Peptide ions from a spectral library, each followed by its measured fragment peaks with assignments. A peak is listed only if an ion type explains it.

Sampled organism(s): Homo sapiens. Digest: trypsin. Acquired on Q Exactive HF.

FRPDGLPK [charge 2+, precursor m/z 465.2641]
70.066 57 imm P
84.081 28 imm K-NH3
86.097 31 imm L/I
88.039 3 imm D
101.107 5 imm K
120.081 4 imm F
129.102 36 y1-H2O
130.086 10 y1-NH3
147.112 33 y1
226.154 24 y2-H2O
244.165 100 y2
287.150 14 b2-NH3
304.177 9 b2
383.193 2 internal PDGL
414.267 7 y4
516.255 18 b4
573.276 30 b5
626.349 8 y6
658.365 50 a6
686.361 94 b6
Assignment confidence: confident